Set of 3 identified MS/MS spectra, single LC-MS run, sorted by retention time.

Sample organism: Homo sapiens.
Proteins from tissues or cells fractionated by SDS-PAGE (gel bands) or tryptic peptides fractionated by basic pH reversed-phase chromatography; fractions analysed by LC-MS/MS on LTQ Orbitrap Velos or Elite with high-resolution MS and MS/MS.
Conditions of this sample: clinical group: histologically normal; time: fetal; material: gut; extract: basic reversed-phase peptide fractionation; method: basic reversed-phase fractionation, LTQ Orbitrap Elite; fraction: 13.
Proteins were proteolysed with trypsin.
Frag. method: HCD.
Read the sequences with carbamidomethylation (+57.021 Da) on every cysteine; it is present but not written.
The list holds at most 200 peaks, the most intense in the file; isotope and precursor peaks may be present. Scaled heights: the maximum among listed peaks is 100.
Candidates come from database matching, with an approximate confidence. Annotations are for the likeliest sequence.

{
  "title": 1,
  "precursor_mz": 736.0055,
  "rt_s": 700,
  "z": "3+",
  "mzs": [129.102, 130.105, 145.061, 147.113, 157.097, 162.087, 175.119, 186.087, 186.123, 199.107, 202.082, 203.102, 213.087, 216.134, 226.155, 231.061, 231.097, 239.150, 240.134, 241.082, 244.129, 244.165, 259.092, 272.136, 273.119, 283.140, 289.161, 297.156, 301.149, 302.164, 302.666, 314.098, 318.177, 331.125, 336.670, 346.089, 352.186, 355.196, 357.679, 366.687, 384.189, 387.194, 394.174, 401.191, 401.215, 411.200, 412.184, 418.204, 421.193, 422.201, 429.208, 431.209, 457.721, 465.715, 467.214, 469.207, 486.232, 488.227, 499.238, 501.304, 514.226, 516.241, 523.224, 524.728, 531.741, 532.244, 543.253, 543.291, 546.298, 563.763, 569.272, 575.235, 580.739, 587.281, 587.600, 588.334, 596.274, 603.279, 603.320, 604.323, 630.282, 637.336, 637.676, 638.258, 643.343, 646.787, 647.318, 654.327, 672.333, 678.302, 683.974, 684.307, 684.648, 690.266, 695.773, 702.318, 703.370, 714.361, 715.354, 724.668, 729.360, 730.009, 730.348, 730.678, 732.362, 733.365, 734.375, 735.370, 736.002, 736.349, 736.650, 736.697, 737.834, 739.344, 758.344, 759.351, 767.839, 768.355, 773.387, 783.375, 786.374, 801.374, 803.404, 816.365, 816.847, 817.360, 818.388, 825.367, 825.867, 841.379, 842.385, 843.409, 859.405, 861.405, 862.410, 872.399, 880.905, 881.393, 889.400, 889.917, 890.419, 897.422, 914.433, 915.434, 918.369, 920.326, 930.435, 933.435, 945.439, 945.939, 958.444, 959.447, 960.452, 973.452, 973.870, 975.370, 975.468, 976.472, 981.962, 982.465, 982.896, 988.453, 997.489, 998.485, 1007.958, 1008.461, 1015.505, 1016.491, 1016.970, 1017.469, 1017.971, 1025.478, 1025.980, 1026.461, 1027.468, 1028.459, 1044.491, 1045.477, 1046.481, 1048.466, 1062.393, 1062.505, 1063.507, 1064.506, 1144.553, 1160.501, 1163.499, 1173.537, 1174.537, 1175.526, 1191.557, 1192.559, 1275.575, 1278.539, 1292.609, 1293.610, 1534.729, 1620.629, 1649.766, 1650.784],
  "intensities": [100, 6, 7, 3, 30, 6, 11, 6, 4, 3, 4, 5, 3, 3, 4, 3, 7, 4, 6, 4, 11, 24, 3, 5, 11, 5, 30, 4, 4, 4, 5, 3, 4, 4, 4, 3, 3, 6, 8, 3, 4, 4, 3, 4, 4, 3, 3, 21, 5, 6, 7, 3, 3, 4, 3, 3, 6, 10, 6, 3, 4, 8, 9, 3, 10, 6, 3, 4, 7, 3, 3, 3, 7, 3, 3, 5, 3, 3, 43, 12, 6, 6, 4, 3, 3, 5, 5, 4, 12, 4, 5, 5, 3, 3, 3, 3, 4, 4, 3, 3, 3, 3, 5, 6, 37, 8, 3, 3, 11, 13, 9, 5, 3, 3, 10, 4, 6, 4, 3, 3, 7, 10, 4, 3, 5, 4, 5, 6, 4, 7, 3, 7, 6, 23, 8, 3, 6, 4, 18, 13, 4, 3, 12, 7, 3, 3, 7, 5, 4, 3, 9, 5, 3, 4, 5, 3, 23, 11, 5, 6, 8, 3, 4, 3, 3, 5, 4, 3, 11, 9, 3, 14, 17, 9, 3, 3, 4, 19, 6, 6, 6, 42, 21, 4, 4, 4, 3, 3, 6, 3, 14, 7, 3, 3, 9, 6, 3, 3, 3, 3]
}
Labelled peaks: y1 +R (175.119); y2 +N (289.161); y3 +E (418.204); y4 +K (546.298); y5 +G (603.320); y5(2+) (302.164); y6 +E (732.362); y6(2+) (366.687); y7 +E (861.405); y7(2+) (431.209); y8(2+) +N (488.227); y9(2+) +S (531.741); y11(2+) +TE (646.787); y14(2+) +GGQ (767.839); y16(2+) +KD (889.400); y19(3+) +SGQ (683.974); b2 +GV (157.097); b3 +S (244.129); b4 +G (301.149); b5 +Q (429.208); b7 +KD (672.333); b7(2+) (336.670); b9 +GG (786.374); b10 +Q (914.433); b10(2+) (457.721); y2-NH3 (272.136); y6-H2O(2+) (357.679); y7-H2O(2+) (422.201); y15-NH3(2+) (816.847); b4-H2O (283.140); b5-H2O (411.200); b5-NH3 (412.184); b9-H2O (768.355); b11-H2O(2+) (499.238); b12-H2O(2+) (563.763); a2 (129.102); a3 (216.134); a5 (401.215); prec(3+) (736.002); SG internal (145.061); GQ internal (186.087); GK internal (186.123); SN internal (202.082); TE-CO internal (203.102); TE-H2O internal (213.087); TE internal (231.097); EE-H2O internal (241.082); EE internal (259.092); SGQ internal (273.119); ESN internal (331.125); a2 isotope (130.105); y9(2+) isotope (532.244); y5 isotope (604.323); y19(3+) isotope (684.307); y6 isotope (733.365); y6 2nd isotope (734.375); y7 isotope (862.410); b10 isotope (915.434)
Top hit: GVSGQKDGGQTESNEEGKENR (confidence 99%)
PTMs: none
Formula: C85H140N30O39

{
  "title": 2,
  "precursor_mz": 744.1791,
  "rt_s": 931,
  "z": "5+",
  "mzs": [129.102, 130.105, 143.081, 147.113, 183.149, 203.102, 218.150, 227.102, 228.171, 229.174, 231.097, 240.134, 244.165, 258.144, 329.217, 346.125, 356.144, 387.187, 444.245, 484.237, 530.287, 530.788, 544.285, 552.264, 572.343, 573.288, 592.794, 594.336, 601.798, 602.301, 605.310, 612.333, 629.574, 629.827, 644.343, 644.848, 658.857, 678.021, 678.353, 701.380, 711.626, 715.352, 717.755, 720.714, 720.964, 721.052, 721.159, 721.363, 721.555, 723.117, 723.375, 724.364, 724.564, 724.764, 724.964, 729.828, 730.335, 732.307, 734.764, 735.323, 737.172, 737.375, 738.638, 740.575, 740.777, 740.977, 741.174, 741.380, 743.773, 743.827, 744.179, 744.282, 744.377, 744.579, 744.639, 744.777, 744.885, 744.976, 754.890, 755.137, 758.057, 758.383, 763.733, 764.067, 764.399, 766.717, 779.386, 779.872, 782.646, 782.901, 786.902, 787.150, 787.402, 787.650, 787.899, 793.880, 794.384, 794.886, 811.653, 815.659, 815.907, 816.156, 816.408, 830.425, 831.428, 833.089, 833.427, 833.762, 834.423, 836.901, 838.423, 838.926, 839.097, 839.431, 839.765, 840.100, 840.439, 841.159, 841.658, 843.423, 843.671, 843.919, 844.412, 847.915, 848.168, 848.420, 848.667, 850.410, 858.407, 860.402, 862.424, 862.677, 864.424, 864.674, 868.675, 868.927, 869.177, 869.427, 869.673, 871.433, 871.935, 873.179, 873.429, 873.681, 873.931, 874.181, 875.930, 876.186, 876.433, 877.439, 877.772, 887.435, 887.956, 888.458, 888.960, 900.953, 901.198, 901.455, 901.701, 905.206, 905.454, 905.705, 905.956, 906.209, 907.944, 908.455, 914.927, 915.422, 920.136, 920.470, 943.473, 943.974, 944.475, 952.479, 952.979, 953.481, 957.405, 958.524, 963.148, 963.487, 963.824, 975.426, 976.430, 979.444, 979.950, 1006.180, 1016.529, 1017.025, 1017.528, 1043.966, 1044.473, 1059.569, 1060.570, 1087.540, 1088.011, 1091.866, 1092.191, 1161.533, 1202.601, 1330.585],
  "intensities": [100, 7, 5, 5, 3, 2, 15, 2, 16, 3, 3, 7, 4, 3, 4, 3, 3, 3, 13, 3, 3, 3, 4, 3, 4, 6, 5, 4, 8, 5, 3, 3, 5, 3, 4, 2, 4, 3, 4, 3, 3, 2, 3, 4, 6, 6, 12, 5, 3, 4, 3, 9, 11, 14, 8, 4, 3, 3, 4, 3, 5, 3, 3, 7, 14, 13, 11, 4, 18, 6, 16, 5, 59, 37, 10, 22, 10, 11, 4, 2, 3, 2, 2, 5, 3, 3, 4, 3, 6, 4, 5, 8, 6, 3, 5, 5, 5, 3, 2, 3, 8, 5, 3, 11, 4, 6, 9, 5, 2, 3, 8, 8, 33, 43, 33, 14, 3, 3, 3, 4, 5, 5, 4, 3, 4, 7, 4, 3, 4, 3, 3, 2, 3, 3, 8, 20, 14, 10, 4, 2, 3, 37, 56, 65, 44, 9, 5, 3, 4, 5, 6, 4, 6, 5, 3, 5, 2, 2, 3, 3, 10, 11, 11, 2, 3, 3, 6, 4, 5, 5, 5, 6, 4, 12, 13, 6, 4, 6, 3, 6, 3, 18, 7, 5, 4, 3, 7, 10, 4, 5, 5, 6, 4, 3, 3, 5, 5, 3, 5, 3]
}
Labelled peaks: y1 +K (147.113); y2 +A (218.150); y4 +PE (444.245); y5 +K (572.343); y6 +E (701.380); y8 +KE (958.524); y9 +T (1059.569); y9(2+) (530.287); y10(2+) +K (594.336); y11(2+) +E (658.857); y12(2+) +E (723.375); y14(2+) +TE (838.423); y15(2+) +V (887.956); y16(2+) +E (952.479); y17(2+) +K (1016.529); y17(3+) (678.021); y18(3+) +K (720.714); y19(3+) +E (763.733); y21(3+) +PE (839.097); y22(3+) +D (877.439); y23(3+) +K (920.136); y30(5+) (724.364); b2 +VK (228.171); b3 +T (329.217); b5 +ED (573.288); b7 +EK (830.425); b9(2+) +EK (544.285); b10(2+) +D (601.798); b15(3+) (605.310); b24(3+) (963.148); y1-H2O (129.102); y13-NH3(2+) (779.386); y16-H2O(2+) (943.473); b10-H2O(2+) (592.794); prec-H2O(5+) (740.575); prec-NH3(5+) (740.777); prec(5+) (744.179); TED internal (346.125); PEE internal (356.144); EKE internal (387.187); PEEK internal (484.237); PEEKK internal (612.333); PEEKKE internal (741.380); y1-H2O isotope (130.105); b2 isotope (229.174); y9(2+) isotope (530.788); b10(2+) isotope (602.301); y17(3+) isotope (678.353); y18(3+) isotope (721.052); y30(5+) isotope (724.564); y30(5+) 2nd isotope (724.764); y30(5+) 3rd isotope (724.964); prec-NH3(5+) isotope (740.977); prec-NH3(5+) 2nd isotope (741.174); prec(5+) isotope (744.377); prec(5+) 2nd isotope (744.579); prec(5+) 3rd isotope (744.777); y19(3+) isotope (764.067); y19(3+) 2nd isotope (764.399); b7 isotope (831.428); y14(2+) isotope (838.926); y21(3+) isotope (839.431); y21(3+) 2nd isotope (839.765); y21(3+) 3rd isotope (840.100); y22(3+) isotope (877.772); y15(2+) isotope (888.458); y15(2+) 2nd isotope (888.960); y23(3+) isotope (920.470); y16-H2O(2+) isotope (943.974); y16-H2O(2+) 2nd isotope (944.475); y16(2+) isotope (952.979); y16(2+) 2nd isotope (953.481); b24(3+) isotope (963.487); b24(3+) 2nd isotope (963.824); y17(2+) isotope (1017.025); y17(2+) 2nd isotope (1017.528); y9 isotope (1060.570)
Top hit: VKTEDEKEKDPEEKKEVTEEEKTKEEKPEAK (confidence 99%)
PTMs: none
Formula: C157H262N40O63

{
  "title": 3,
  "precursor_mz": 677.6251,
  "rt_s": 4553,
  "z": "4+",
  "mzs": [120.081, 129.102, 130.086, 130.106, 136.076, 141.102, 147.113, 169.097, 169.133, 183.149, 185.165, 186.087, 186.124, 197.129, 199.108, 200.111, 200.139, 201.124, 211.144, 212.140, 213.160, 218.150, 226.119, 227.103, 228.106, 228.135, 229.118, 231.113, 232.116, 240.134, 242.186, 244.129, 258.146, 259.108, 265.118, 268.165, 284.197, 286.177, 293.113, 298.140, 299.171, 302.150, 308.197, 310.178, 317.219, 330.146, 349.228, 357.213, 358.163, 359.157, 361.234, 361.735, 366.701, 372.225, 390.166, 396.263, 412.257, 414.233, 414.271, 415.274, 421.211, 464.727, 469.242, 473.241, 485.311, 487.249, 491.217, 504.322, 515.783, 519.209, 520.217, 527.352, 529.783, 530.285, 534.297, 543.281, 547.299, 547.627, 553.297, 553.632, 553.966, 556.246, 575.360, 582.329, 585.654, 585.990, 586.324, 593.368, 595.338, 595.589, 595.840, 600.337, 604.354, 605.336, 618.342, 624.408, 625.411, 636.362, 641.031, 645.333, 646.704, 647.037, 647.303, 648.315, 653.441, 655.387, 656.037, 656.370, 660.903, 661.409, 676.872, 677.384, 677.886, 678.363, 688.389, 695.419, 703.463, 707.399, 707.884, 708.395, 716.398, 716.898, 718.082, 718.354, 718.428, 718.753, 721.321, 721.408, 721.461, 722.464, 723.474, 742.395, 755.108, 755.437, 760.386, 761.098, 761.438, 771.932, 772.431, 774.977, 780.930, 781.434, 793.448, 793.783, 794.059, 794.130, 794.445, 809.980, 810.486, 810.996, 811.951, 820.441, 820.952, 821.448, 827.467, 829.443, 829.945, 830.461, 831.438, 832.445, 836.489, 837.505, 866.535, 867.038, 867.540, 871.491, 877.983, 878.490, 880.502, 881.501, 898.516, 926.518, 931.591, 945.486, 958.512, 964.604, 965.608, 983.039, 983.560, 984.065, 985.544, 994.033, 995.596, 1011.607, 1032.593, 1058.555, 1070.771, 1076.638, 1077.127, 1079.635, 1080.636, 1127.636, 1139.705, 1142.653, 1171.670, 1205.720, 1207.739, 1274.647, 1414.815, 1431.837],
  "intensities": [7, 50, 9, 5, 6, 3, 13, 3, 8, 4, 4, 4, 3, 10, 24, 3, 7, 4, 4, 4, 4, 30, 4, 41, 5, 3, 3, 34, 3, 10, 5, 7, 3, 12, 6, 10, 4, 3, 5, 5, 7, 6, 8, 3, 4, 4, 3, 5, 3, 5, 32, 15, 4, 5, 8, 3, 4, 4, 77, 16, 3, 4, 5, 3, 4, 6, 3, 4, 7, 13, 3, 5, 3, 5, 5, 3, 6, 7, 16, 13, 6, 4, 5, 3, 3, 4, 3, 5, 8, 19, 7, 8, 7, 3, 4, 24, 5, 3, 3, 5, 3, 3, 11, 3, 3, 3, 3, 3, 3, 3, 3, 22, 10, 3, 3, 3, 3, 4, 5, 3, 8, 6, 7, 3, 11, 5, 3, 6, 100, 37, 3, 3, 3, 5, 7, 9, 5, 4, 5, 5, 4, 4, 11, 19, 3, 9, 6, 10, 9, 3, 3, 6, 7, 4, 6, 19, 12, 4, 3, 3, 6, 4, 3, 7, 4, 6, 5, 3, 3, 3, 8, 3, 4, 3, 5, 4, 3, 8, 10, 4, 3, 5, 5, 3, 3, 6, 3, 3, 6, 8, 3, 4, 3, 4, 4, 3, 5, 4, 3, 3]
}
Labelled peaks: y1 +K (147.113); y2 +A (218.150); y3 +V (317.219); y4 +P (414.271); y5 +I (527.352); y6 +P (624.408); y7 +P (721.461); y7(2+) (361.234); y8 +D (836.489); y11(2+) +KDK (604.354); y12(2+) +L (660.903); y15(2+) +ANI (809.980); y19(3+) (718.082); y20(3+) +E (761.098); y21(3+) +P (793.448); y21(4+) (595.338); b2 +(pyro)-QF (259.108); b3 +A (330.146); y1-H2O (129.102); y1-NH3 (130.086); y2-H2O (200.139); y2-NH3 (201.124); y4-H2O (396.263); a2 (231.113); a3 (302.150); AP-CO internal (141.102); AP internal (169.097); PV-CO internal (169.133); PI-CO internal (183.149); AN internal (186.087); PV internal (197.129); PE-CO internal (199.108); PI internal (211.144); PE internal (227.103); NI internal (228.135); EK-H2O internal (240.134); KI internal (242.186); KD internal (244.129); EK internal (258.146); EY-CO internal (265.118); PVA internal (268.165); EY internal (293.113); APE internal (298.140); IAN internal (299.171); PPI internal (308.197); LKD internal (357.213); DKD internal (359.157); KDK internal (372.225); PEY internal (390.166); IANI internal (412.257); YEK internal (421.211); LKDK internal (485.311); KDKD internal (487.249); PPIPV internal (504.322); PEYE internal (519.209); PEYEK internal (647.303); PEYEKI internal (760.386); F immonium (120.081); Y immonium (136.076); y1-H2O isotope (130.106); PE-CO internal isotope (200.111); PE internal isotope (228.106); a2 isotope (232.116); y7(2+) isotope (361.735); y4 isotope (415.274); PEYE internal isotope (520.217); y21(4+) isotope (595.589); y21(4+) 2nd isotope (595.840); y6 isotope (625.411); y12(2+) isotope (661.409); y7 isotope (722.464); y7 2nd isotope (723.474); y20(3+) isotope (761.438); y21(3+) isotope (793.783); y15(2+) isotope (810.486)
Top hit: (pyro)-QFAPEYEKIANILKDKDPPIPVAK (confidence 99%)
PTMs: cyclisation to pyroglutamate on the N-terminus
Formula: C127H199N29O36